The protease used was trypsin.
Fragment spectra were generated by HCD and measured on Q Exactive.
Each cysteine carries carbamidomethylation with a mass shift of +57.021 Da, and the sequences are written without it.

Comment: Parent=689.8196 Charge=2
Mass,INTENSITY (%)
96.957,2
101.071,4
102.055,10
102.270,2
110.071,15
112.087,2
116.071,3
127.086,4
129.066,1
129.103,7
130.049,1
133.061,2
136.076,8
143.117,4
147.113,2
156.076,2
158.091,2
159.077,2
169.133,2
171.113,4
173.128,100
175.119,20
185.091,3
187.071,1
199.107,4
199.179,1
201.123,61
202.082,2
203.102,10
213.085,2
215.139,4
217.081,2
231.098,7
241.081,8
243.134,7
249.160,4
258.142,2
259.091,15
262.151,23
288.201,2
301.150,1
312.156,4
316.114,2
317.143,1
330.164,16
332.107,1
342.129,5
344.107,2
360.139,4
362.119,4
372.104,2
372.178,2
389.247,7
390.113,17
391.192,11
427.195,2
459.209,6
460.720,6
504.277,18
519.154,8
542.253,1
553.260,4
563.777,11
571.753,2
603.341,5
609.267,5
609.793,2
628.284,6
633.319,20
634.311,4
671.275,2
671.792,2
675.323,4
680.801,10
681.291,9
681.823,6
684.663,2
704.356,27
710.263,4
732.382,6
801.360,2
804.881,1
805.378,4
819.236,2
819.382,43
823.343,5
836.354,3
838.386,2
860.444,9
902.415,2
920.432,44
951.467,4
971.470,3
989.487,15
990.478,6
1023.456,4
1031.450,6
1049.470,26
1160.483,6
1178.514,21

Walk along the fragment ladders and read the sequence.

Precursor m/z 689.8196, charge 2+, neutral mass 1377.625 Da.

In the y series, reading runs from the C-terminus and begins at water plus a proton (19.018):
y1 175.119: +156.101 = R
y2 262.151: +87.032 = S
y3 391.192: +129.041 = E
y4 504.277: +113.085 = L/I
y5 633.319: +129.042 = E
y6 704.356: +71.037 = A
y7 819.382: +115.026 = a mass that would fit D
y8 920.432: +101.050 = T
y9 1049.470: +129.038 = E
y10 1178.514: +129.044 = E
From the last y ion to the intact peptide (MH+): 200.12 = maybe L/I + S, or T + V; order not shown

b ladder, starting at 1.007 for a proton, read from the N-terminus:
b2 201.123: +200.116 = maybe L/I + S, or T + V; order not shown
b3 330.164: +129.041 = E
b4 459.209: +129.045 = E

Putting the steps together: <gap 200.116>EET<gap 115.026>AELESR. This is not a full sequence. Read L as L or I.

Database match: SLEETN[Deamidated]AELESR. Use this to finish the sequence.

SL accounts for the 200.116 gap (calc. 200.116).
N[Deamidated] accounts for the 115.026 gap (calc. 115.027).
Whole peptide: calculated 1377.626 Da, measured 1377.625.

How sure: near certain
Peaks accounted for:
175.119 → y1
262.151 → y2
391.192 → y3
504.277 → y4
633.319 → y5
704.356 → y6
819.382 → y7
920.432 → y8
460.720 → y8^2+
1049.470 → y9
1178.514 → y10
201.123 → b2
330.164 → b3
459.209 → b4
158.091 → y1-NH3
902.415 → y8-H2O
312.156 → b3-H2O
173.128 → a2
159.077 → internal-N[Deamidated]A-CO
187.071 → internal-N[Deamidated]A
203.102 → internal-ET-CO
213.085 → internal-ET-H2O
215.139 → internal-LE-CO
217.081 → internal-TN[Deamidated]
231.098 → internal-ET
241.081 → internal-EE-H2O
243.134 → internal-LE
259.091 → internal-EE
316.114 → internal-N[Deamidated]AE
342.129 → internal-EET-H2O
360.139 → internal-EET
372.178 → internal-LEE
102.055 → imm E
112.087 → imm R-NH3